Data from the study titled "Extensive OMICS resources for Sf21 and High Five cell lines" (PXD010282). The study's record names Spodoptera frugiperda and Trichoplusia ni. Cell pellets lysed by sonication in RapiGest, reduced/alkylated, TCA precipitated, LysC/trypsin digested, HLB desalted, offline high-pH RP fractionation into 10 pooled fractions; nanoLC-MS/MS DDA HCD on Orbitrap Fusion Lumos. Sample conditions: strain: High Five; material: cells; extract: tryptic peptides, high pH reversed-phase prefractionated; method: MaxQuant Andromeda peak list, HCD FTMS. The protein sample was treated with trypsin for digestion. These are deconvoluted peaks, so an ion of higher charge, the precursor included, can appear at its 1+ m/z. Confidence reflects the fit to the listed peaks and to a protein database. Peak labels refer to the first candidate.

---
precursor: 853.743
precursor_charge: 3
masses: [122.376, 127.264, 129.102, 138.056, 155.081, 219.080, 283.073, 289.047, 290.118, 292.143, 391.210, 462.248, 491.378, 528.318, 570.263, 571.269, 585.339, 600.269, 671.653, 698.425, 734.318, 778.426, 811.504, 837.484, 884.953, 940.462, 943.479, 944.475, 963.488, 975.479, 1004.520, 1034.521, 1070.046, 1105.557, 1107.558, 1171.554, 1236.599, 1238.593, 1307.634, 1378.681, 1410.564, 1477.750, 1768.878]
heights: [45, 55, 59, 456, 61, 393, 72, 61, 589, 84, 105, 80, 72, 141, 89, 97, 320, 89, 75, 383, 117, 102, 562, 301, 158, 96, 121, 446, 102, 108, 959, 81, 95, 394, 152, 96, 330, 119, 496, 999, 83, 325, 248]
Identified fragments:
778.426	y6
1004.520	y8 +PE
1105.557	y9 +T
1236.599	y10 +M
1307.634	y11 +A
1378.681	y12 +A
1477.750	y13 +V
1768.878	y16 +PGH
884.953	y16²⁺
1034.521	y19²⁺ +TPT
1070.046	y20²⁺ +A
219.080	b2 +AM[+15.9949]
290.118	b3 +A
391.210	y3-H2O
975.479	y18-NH3²⁺
155.081	b2-CH4SO
292.143	int. PGH
462.248	int. PGHVA
Sequences that fit:
* AM[+15.9949]AMATPTPGHVAAMTPEQLQAYR | 0.99
Mods: oxidation on M2
Monoisotopic mass: 2558.2080 Da
Matched intensity: 57%
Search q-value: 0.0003
Order not fixed by the main ion series: A1-M2, T6-T8, P9-H11, P17-E18, Q19-R24